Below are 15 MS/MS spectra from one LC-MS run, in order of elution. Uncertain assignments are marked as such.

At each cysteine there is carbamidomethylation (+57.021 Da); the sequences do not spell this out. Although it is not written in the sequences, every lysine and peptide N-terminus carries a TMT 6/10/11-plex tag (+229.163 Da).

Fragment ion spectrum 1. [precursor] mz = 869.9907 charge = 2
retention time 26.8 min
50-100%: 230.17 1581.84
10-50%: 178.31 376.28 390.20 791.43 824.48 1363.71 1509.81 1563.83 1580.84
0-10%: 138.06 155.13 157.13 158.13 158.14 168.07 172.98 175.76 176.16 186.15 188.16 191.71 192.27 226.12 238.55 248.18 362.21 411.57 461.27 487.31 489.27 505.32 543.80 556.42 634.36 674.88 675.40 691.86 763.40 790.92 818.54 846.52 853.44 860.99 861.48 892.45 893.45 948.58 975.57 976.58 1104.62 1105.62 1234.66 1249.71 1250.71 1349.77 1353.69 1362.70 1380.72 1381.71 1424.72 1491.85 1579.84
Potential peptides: {"CVKEEEEK picked at isotope +1": "99%"}
Calculated monoisotopic mass: 1736.9587 Da
Matched peaks: 230.17 tag ion, 376.28 y1, 1363.71 b7 M+1, 390.20 b1, 505.32 y2, 861.48 precursor-17(2+) M+1, 893.45 y5 M+1, 763.40 y4, 1250.71 y6 M+1, 634.36 y3, 892.45 y5, 976.58 b4 M+1, 1105.62 b5 M+1, 362.21 a1, 860.99 precursor-17(2+), 846.52 b3, 1249.71 y6, 489.27 b2, 975.57 b4, 461.27 a2, 1104.62 b5, 818.54 a3, 674.88 y7(2+), 1362.70 b7, 487.31 y2-18, 543.80 b5-18(2+)

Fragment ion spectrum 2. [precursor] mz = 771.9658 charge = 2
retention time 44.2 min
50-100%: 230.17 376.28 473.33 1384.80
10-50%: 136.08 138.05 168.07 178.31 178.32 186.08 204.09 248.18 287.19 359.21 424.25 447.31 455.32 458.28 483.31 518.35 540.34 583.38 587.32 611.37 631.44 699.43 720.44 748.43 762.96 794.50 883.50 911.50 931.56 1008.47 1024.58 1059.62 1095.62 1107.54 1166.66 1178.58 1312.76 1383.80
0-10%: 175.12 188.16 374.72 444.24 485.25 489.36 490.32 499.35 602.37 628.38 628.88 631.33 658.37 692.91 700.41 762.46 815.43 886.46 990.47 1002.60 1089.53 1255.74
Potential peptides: {"GPVGAHYLAAK picked at isotope +1": "99%"}
Calculated monoisotopic mass: 1540.9131 Da
Matched peaks: 230.17 tag ion, 376.28 y1, 748.43 b6, 518.35 y3, 611.37 b5, 931.56 y6, 794.50 y5, 911.50 b7, 631.44 y4, 447.31 y2, 1024.58 b8, 540.34 b4, 287.19 b1, 1059.62 y8, 1095.62 b9, 455.32 a3, 483.31 b3, 583.38 a5, 720.44 a6, 1166.66 b10, 883.50 a7, 762.96 precursor-18(2+) M+1, 136.08 imm Y, 1255.74 y10, 485.25 int. AHYL, 628.88 y10(2+) M+1, 628.38 y10(2+), 762.46 precursor-18(2+), 374.72 b6(2+), 1002.60 y7

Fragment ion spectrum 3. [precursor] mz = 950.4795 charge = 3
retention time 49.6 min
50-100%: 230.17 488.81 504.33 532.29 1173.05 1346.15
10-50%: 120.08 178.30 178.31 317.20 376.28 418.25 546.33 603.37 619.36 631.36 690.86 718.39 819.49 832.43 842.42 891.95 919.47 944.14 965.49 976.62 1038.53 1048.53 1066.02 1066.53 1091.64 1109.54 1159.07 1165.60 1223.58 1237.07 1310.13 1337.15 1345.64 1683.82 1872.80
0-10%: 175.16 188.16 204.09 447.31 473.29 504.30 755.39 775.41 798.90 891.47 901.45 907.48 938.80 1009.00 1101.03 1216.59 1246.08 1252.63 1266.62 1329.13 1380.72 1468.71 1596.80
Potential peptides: {"STNVSGGSFVSSECEDKDGAK picked at isotope +1": "99%"}
Calculated monoisotopic mass: 2847.4165 Da | Protein: DNA N(6)-methyladenine demethylase ALKBH1C (ALKBH1C, Q9LJH2)
Matched peaks: 504.33 y3, 230.17 tag ion, 488.81 y5(2+), 1173.05 b18(2+), 532.29 b3, 631.36 b4, 1066.53 b9, 1109.54 y17(2+), 919.47 b8, 944.14 precursor-18(3+), 603.37 a4, 376.28 y1, 1165.60 b10, 619.36 y4, 317.20 b1, 976.62 y5, 842.42 y11(2+), 718.39 b5, 1683.82 y11, 546.33 y6(2+), 1872.80 b16, 418.25 b2, 1066.02 y16(2+), 1237.07 b20(2+), 1091.64 y6, 891.95 y12(2+), 832.43 b7, 690.86 y8(2+), 120.08 imm F, 1048.53 b9-18, 965.49 y13(2+), 1159.07 y18(2+), 775.41 b6, 1596.80 y10, 901.45 b8-18, 1380.72 y8, 1252.63 b11, 755.39 y9(2+), 1101.03 y17-17(2+), 798.90 y10(2+), 447.31 y2, 504.30 a3, 1468.71 b13, 473.29 int. DK, 1266.62 y20(2+), 891.47 a8, 1009.00 y14(2+)

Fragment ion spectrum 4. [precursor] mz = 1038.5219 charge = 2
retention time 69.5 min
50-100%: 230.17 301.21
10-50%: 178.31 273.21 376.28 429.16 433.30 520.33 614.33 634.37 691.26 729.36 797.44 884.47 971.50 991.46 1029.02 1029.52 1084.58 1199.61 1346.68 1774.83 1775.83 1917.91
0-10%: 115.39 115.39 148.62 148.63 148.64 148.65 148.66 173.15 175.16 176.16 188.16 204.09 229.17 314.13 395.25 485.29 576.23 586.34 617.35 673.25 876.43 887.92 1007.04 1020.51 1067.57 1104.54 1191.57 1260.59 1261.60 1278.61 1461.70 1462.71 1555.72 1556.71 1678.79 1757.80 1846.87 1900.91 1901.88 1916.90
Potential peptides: {"APSEDFDLSSYNSGK picked at isotope +1": "99%"}
Calculated monoisotopic mass: 2074.0261 Da
Matched peaks: 230.17 tag ion, 301.21 b1, 273.21 a1, 729.36 b5, 991.46 b7, 1084.58 y8, 971.50 y7, 1775.83 y14 M+1, 884.47 y6, 520.33 y3, 634.37 y4, 433.30 y2, 1346.68 y10, 1029.52 precursor-17(2+), 376.28 y1, 1774.83 y14, 797.44 y5, 1199.61 y9, 691.26 int. PSEDFD, 614.33 b4, 1029.02 precursor-18(2+), 429.16 int. PSED, 1104.54 b8, 1462.71 y11 M+1, 1461.70 y11, 876.43 b6, 1556.71 b12 M+1, 1191.57 b9, 586.34 a4, 485.29 b3, 1757.80 y14-17, 887.92 y14(2+), 1555.72 b12, 1067.57 y8-17, 617.35 y4-17, 1278.61 b10, 1261.60 b10-18 M+1, 314.13 int. PSE, 1260.59 b10-18, 576.23 int. PSEDF

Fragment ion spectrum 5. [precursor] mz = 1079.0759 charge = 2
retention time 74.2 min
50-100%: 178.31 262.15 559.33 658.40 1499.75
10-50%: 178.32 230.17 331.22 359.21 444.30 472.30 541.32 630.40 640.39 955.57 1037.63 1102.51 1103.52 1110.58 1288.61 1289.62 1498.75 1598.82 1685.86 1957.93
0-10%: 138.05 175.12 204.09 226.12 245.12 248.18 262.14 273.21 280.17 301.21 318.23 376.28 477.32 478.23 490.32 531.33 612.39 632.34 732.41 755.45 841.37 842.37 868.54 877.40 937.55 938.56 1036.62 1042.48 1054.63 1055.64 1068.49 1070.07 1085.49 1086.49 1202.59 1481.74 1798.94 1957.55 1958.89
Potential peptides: {"ELSVPISVPQGNVETDSR picked at isotope +1": "99%"}
Calculated monoisotopic mass: 2155.1324 Da
Matched peaks: 559.33 b3, 1499.75 y14 M+1, 658.40 b4, 262.15 y2, 1103.52 y10 M+1, 1102.51 y10, 359.21 b1, 230.17 tag ion, 1498.75 y14, 630.40 a4, 472.30 b2, 640.39 b4-18, 331.22 a1, 541.32 b3-18, 1289.62 y12 M+1, 955.57 b7, 1037.63 b8-18 M+1, 444.30 a2, 1288.61 y12, 531.33 a3, 868.54 b6, 1036.62 b8-18, 1086.49 y10-17 M+1, 175.12 y1, 1070.07 precursor-17(2+), 1481.74 y14-17, 938.56 b7-18 M+1, 1085.49 y10-17, 877.40 y8, 937.55 b7-18, 755.45 b5, 478.23 y4, 1055.64 b8 M+1, 226.12 int. PQ, 1054.63 b8, 245.12 y2-17

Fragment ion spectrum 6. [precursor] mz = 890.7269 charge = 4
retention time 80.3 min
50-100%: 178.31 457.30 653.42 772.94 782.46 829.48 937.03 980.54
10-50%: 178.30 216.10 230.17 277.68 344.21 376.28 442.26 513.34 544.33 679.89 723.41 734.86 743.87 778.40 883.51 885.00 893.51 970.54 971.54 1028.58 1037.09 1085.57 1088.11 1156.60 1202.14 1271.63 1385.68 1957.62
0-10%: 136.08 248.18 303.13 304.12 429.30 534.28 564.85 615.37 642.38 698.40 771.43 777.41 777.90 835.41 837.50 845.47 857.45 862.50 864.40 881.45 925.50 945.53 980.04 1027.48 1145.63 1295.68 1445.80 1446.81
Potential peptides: {"NLPVETSDADNTLSSQLVSETKEEHK picked at isotope +1": "99%"}
Calculated monoisotopic mass: 3557.8669 Da
Matched peaks: 980.54 y13(2+), 772.94 y9(2+), 782.46 b5, 653.42 b4, 457.30 b2, 829.48 y10(2+), 937.03 y12(2+), 1037.09 y14(2+), 723.41 y8(2+), 376.28 y1, 1085.57 b8, 230.17 tag ion, 1271.63 b10, 883.51 b6, 971.54 y13-18(2+), 893.51 y11(2+), 513.34 y2, 344.21 b1, 1156.60 b9, 970.54 b7, 216.10 int. NT, 1385.68 b11, 1202.14 y17(2+), 885.00 y11-17(2+), 679.89 y7(2+), 1028.58 y14-17(2+), 1446.81 y8 M+1, 615.37 y6(2+), 1445.80 y8, 771.43 y4, 429.30 a2, 642.38 y3, 564.85 y5(2+), 303.13 int. SSQ, 304.12 int. TSD

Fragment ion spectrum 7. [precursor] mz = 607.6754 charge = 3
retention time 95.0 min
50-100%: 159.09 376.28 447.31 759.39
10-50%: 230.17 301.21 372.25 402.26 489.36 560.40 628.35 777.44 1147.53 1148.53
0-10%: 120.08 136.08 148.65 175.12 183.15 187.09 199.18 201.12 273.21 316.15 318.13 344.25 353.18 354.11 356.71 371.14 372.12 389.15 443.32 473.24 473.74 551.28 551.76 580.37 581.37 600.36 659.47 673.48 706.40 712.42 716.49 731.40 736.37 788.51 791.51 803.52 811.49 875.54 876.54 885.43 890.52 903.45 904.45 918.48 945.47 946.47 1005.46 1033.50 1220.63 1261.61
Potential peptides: {"ATPEMWSDLIAK picked at isotope +1": "99%"}
Calculated monoisotopic mass: 1818.9956 Da
Matched peaks: 447.31 y2, 759.39 b5, 159.09 imm W, 376.28 y1, 628.35 b4, 560.40 y3, 1148.53 b8 M+1, 1147.53 b8, 230.17 tag ion, 402.26 b2, 301.21 b1, 731.40 a5, 673.48 y4, 788.51 y5, 876.54 y6 M+1, 371.14 int. WSD-18, 875.54 y6, 946.47 b6 M+1, 389.15 int. WSD, 600.36 a4, 945.47 b6, 318.13 int. MW, 273.21 a1, 316.15 int. SDL

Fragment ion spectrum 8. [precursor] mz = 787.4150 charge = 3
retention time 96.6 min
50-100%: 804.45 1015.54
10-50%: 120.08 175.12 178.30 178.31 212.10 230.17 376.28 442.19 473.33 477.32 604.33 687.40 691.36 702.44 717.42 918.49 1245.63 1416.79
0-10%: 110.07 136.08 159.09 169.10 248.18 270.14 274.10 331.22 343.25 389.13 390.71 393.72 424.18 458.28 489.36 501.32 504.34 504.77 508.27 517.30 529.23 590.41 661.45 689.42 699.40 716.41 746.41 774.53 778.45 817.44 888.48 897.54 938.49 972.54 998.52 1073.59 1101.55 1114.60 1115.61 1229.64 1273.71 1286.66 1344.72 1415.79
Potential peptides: {"TWSISPATGDVPNLSCLGVR picked at isotope +1": "99%"}
Calculated monoisotopic mass: 2358.2205 Da
Matched peaks: 1015.54 y9, 804.45 b5, 230.17 tag ion, 1245.63 b10, 604.33 b3, 717.42 b4, 918.49 y8, 691.36 y6, 175.12 y1, 442.19 int. PATGD, 212.10 int. PN, 508.27 y9(2+), 274.10 int. TGD, 972.54 b7, 1115.61 y10 M+1, 1344.72 b11, 169.10 int. PA, 393.72 y7-18(2+), 1073.59 b8, 1114.60 y10, 689.42 a4, 1286.66 y12, 517.30 b2, 270.14 int. PAT, 699.40 b4-18, 998.52 y9-17, 331.22 b1, 159.09 imm W, 1229.64 y11

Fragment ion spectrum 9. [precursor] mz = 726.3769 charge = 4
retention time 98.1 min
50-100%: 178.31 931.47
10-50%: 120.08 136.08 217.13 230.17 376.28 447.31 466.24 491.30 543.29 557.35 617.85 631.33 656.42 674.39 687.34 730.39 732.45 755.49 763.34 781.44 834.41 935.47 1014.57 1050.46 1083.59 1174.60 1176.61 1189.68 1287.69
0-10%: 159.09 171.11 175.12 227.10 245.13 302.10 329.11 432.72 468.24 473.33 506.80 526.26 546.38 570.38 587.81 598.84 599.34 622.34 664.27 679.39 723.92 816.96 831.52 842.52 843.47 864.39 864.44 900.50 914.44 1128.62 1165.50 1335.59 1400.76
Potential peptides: {"VVEVVSGDCLIVADDAVPFGSPAAER picked at isotope +1": "99%"}
Calculated monoisotopic mass: 2900.4793 Da
Matched peaks: 931.47 y9, 755.49 b5, 656.42 b4, 687.34 y7, 935.47 y18-18(2+), 557.35 b3, 834.41 y8, 230.17 tag ion, 466.24 y9(2+), 1287.69 b10, 1014.57 b8, 120.08 imm F, 543.29 y5, 1174.60 b9, 302.10 int. ADD, 175.12 y1, 914.44 y9-17, 842.52 b6, 1400.76 b11, 526.26 y5-17

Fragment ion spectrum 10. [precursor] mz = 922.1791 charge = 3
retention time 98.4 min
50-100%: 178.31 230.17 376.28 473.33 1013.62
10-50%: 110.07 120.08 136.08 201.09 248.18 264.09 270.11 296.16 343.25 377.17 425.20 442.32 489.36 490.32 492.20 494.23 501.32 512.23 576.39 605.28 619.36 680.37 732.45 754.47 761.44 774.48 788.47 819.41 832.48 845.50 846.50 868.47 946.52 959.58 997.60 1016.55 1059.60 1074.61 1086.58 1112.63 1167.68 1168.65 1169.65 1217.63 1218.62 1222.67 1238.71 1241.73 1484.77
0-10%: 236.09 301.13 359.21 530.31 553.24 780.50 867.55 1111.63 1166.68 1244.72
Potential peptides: {"GITPYANLYHYDLPLALENK picked at isotope +1": "98%"}
Calculated monoisotopic mass: 2762.5049 Da
Matched peaks: 376.28 y1, 473.33 a3, 230.17 tag ion, 1013.62 y7, 819.41 b12(2+), 110.07 imm H, 1222.67 b9, 946.52 b7, 136.08 imm Y, 1059.60 b8, 501.32 b3, 490.32 y2, 680.37 b10(2+), 1016.55 b16(2+), 832.48 b6, 732.45 y4, 619.36 y3, 1241.73 y9, 761.44 b5, 301.13 int. YH

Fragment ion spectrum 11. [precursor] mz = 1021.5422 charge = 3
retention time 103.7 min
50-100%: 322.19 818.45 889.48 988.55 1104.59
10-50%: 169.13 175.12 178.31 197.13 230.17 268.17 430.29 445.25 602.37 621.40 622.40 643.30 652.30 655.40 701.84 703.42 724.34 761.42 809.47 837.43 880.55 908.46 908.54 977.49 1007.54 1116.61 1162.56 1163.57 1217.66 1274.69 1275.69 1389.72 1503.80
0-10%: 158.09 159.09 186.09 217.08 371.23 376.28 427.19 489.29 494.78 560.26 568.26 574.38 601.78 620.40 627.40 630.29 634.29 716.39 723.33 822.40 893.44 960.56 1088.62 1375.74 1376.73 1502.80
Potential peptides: {"TTGLTDAVQTGTGQLN[Deamidated]GIPVALGVMDFR": "90%"}
Calculated monoisotopic mass: 3061.5957 Da | Protein: Acetyl-coenzyme A carboxylase carboxyl transferase subunit beta, chloroplastic (accD, P56765)
Matched peaks: 1104.59 y10, 889.48 b7, 988.55 b8, 322.19 y2, 818.45 b6, 1389.72 y13, 1116.61 b9, 724.34 y6, 1275.69 b11 M+1, 1274.69 b11, 908.46 y8, 1217.66 b10, 602.37 b4, 175.12 y1, 230.17 tag ion, 268.17 int. GIP, 837.43 y7, 169.13 int. PV-28, 703.42 b5, 1007.54 y9, 197.13 int. PV, 568.26 y4, 1502.80 y14, 489.29 b3, 960.56 a8, 1376.73 b12 M+1, 217.08 int. TD, 1088.62 a9, 186.09 int. GQ, 1375.74 b12, 158.09 y1-17, 574.38 a4

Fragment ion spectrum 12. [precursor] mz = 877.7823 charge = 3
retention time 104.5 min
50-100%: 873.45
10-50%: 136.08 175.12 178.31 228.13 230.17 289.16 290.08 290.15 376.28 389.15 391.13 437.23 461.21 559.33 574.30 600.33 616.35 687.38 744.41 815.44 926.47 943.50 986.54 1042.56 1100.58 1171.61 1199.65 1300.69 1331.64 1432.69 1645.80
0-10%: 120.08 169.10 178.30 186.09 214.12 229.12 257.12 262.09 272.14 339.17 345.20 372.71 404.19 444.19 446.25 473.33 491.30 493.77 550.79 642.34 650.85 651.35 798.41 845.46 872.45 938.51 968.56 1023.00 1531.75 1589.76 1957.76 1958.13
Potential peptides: {"DTLGQEINVTCEVQQLLGNN[Deamidated]R": "50%", "DTLGQEINVTCEVQQLLGN[Deamidated]NR": "45%"}
Protein: ATP synthase subunit beta, chloroplastic (atpB, P19366)
Matched peaks (top candidate): 873.45 b6, 461.21 y4, 1100.58 b8, 744.41 b5, 986.54 b7, 559.33 b3, 574.30 y5, 1432.69 y12, 943.50 y8, 1199.65 b9, 175.12 y1, 616.35 b4, 687.38 y6, 1042.56 y9, 1331.64 y11, 815.44 y7, 926.47 y8-17, 1171.61 y10, 230.17 tag ion, 290.15 y2, 389.15 int. CEV, 228.13 int. IN, 1300.69 b10, 1645.80 y14, 290.08 int. CE, 391.13 int. TCE, 404.19 y3, 446.25 b2, 798.41 y7-17, 262.09 int. TC, 272.14 y2-18, 229.12 int. EV, 214.12 int. NV, 345.20 b1, 1589.76 b12, 444.19 y4-17, 1531.75 y13, 257.12 int. QQ, 186.09 int. GQ

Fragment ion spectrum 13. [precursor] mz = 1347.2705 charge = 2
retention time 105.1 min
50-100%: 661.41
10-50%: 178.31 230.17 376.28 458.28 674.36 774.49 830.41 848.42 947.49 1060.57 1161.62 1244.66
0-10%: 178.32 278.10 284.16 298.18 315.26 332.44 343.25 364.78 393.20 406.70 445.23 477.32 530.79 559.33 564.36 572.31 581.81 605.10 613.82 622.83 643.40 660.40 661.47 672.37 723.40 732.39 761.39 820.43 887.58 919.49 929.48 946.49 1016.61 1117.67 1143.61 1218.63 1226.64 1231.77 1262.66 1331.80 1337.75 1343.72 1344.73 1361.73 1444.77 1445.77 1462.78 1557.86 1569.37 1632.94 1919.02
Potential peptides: {"IDTDSSVLTTVTLTEILPSTK picked at isotope +1": "99%"}
Calculated monoisotopic mass: 2691.5199 Da
Matched peaks: 661.41 y4, 674.36 b4, 947.49 b7, 774.49 y5, 230.17 tag ion, 1060.57 b8, 848.42 b6, 458.28 b2, 1161.62 b9, 376.28 y1, 830.41 b6-18, 1244.66 b10-18, 477.32 y2, 761.39 b5, 887.58 y6, 343.25 b1, 929.48 b7-18, 315.26 a1, 1361.73 b11, 919.49 a7, 1117.67 y8, 1344.73 b11-18 M+1, 1331.80 y10, 1143.61 b9-18, 1262.66 b10, 1343.72 b11-18, 1462.78 b12, 643.40 y4-18, 1445.77 b12-18 M+1, 1557.86 b13-18, 1444.77 b12-18, 559.33 b3, 1016.61 y7, 1337.75 precursor-18(2+), 564.36 y3, 820.43 a6, 445.23 int. TLTE, 298.18 int. LPS

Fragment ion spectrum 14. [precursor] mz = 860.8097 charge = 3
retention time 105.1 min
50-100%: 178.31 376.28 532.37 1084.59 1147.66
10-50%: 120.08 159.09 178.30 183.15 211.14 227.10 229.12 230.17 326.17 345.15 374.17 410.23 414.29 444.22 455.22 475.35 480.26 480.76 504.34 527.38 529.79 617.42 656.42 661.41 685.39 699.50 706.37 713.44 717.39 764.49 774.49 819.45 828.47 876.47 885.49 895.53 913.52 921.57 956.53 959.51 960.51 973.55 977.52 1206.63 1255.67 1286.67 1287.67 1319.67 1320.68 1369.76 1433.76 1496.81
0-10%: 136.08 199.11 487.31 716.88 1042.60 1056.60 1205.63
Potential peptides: {"M[Oxidation]LSEIGTVENIPEFIEGVK picked at isotope +1": "99%"}
Calculated monoisotopic mass: 2578.3970 Da
Matched peaks: 376.28 y1, 1147.66 y8, 532.37 y3, 661.41 y4, 230.17 tag ion, 706.37 b4, 374.17 int. PEF, 960.51 b7-18 M+1, 959.51 b7-18, 819.45 b5, 977.52 b7, 1320.68 b10 M+1, 1319.67 b10, 475.35 y2, 120.08 imm F, 921.57 y6, 1255.67 b10-64, 774.49 y5, 876.47 b6, 913.52 b7-64, 1206.63 b9 M+1, 1205.63 b9

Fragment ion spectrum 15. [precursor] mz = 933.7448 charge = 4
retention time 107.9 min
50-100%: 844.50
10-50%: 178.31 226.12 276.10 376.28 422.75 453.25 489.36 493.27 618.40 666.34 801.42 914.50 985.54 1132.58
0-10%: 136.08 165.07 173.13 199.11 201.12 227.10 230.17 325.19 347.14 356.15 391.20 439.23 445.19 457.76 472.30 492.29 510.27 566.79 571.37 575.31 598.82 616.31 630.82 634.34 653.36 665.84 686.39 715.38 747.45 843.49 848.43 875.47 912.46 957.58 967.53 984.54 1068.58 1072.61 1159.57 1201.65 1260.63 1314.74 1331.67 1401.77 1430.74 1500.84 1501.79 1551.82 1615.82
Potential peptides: {"ELVDDLAM[Oxidation]QAVANPQVQYVSIEDIPEEIK picked at isotope +1": "98%"}
Calculated monoisotopic mass: 3729.9429 Da
Matched peaks: 844.50 y5, 985.54 b7, 801.42 b5, 376.28 y1, 914.50 b6, 422.75 y5(2+), 226.12 int. PQ, 489.36 y2, 618.40 y3, 453.25 int. PQVQ, 1132.58 b8, 276.10 int. M[Oxidation]Q, 325.19 int. PQV, 1201.65 y8, 1331.67 b10, 747.45 y4, 957.58 y6, 1072.61 y7, 1430.74 b11, 686.39 b4, 1260.63 b9, 1501.79 b12, 1401.77 y10, 715.38 int. PQVQYV, 227.10 int. PE, 1615.82 b13, 356.15 int. PEE, 347.14 int. AM[Oxidation]Q, 230.17 tag ion, 173.13 int. SI-28, 616.31 int. PQVQY, 571.37 b3, 199.11 int. PE-28, 201.12 int. SI, 391.20 int. VQY, 445.19 int. SIED, 1068.58 b8-64, 136.08 imm Y, 439.23 int. NPQV, 967.53 b7-18, 472.30 b2, 1314.74 y9, 1500.84 y11, 1551.82 b13-64

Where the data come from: Source species: Arabidopsis thaliana. Conditions of this sample: strain: Col-4; material: seedlings; genotype: wild type; medium: half-strength Murashige and Skoog, 1% sucrose, agar; fraction: 5. Cleaved with trypsin. Acquired on Orbitrap Fusion Lumos with HCD.